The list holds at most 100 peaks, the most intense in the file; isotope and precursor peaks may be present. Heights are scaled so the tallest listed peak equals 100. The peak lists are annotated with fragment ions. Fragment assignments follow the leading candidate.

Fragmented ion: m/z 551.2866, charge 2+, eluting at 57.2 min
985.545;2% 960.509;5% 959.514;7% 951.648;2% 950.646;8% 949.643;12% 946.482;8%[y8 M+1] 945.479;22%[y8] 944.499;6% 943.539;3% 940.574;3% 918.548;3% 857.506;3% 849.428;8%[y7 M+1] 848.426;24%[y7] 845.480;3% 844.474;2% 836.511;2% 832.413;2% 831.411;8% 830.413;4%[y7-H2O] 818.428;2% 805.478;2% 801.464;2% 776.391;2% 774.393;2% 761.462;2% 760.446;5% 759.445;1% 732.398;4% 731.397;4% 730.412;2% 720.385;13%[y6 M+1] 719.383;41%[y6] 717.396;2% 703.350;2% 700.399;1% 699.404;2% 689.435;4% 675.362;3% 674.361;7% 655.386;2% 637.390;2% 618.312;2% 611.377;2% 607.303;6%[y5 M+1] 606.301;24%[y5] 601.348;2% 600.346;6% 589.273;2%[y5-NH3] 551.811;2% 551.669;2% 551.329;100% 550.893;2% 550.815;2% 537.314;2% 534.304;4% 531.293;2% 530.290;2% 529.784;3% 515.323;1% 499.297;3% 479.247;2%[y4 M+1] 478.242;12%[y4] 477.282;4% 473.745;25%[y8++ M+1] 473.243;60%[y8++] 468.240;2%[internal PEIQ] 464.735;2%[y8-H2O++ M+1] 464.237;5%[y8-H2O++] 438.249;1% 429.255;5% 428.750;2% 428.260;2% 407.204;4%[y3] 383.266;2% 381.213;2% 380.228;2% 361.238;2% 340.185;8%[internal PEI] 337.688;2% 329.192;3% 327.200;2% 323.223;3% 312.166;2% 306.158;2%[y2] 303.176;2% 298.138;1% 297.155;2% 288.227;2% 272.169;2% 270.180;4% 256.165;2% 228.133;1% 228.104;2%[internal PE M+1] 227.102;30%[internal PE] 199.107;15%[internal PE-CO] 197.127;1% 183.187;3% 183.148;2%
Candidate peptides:
  [+43.0058]-IPEIQATMR, 0.99
PTMs: carbamylation on the N-terminus; Formula: C46H80N14O15S; Calculated monoisotopic mass: 1100.5648 Da; Precursor error: -5.6 ppm; Matched intensity: 50%; Protein match: Charged multivesicular body protein 3 (CHMP3, Q9Y3E7); Measured neutral mass: 1100.559 Da; Residues the ladder does not order: M8-R9

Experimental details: The origin of the sample is Homo sapiens. Sample details: strain: BT-474; material: cultured breast cancer cells; extract: full proteome, hydrophilic strong anion exchange fractionation; fraction: 5. Proteins were digested with trypsin. Fragmentation used: HCD.